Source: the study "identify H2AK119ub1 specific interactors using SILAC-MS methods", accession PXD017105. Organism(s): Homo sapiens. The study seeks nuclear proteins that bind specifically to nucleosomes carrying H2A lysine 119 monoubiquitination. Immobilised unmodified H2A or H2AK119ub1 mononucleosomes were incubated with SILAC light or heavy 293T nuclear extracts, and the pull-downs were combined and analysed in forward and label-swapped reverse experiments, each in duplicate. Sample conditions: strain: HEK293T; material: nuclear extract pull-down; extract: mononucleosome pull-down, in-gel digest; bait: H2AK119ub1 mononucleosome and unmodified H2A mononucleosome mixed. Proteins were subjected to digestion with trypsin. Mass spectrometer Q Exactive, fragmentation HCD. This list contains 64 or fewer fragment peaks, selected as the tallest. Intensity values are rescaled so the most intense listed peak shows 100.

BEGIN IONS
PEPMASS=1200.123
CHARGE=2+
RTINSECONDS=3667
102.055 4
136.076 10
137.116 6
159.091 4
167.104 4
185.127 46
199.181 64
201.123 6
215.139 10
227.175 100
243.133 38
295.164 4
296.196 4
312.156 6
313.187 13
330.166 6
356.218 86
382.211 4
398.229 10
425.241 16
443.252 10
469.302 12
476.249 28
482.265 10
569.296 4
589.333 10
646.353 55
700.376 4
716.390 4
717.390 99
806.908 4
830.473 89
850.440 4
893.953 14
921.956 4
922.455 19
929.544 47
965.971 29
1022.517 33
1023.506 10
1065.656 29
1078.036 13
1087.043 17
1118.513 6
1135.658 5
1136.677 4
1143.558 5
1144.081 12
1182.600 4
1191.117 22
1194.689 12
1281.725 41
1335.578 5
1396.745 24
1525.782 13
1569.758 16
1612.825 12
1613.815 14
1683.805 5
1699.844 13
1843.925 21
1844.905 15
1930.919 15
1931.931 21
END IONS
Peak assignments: [(185.127, "y1 +R[Label:13C(6)15N(4)]"), (313.187, "y2 +Q"), (476.249, "y3 +Y"), (589.333, "y4 +L"), (646.353, "y5 +G"), (717.390, "y6 +A"), (830.473, "y7 +I"), (929.544, "y8 +V"), (1065.656, "y9 +K[Label:13C(6)15N(2)]"), (1194.689, "y10 +E"), (1281.725, "y11 +S"), (1396.745, "y12 +D"), (1525.782, "y13 +E"), (1612.825, "y14 +S"), (806.908, "y14(2+)"), (1699.844, "y15 +S"), (850.440, "y15(2+)"), (893.953, "y16(2+) +S"), (1843.925, "y17 +G"), (922.455, "y17(2+)"), (1930.919, "y18 +S"), (965.971, "y18(2+)"), (1022.517, "y19(2+) +L"), (1087.043, "y20(2+) +E"), (227.175, "b2 +IL"), (356.218, "b3 +E"), (469.302, "b4 +L"), (700.376, "b7 +SGS"), (1118.513, "b11"), (1569.758, "b15"), (1078.036, "y20-18(2+)"), (199.181, "a2"), (1191.117, "precursor-18(2+)"), (201.123, "internal LS"), (215.139, "internal LE-28"), (243.133, "internal LE"), (312.156, "internal ELS-18"), (330.166, "internal ELS"), (443.252, "internal LELS"), (102.055, "E immonium"), (136.076, "Y immonium"), (1613.815, "y14+i"), (1931.931, "y18+i")]
Hits: {"ILELSGSSSEDSEK[Label:13C(6)15N(2)]VIAGLYQR[Label:13C(6)15N(4)]": 0.99}
PTMs: a heavy SILAC label on K14 and a heavy SILAC label on R22 | Chemical formula: C90[13C]12H169N21[15N]6O38 | Share of listed intensity explained: 89% | Bonds covered: 20 of 21 | Protein match: DNA-dependent protein kinase catalytic subunit (PRKDC, P78527) | Protein positions: 3359-3380 | Measured neutral mass: 2398.231 Da | Order not fixed by the main ion series: none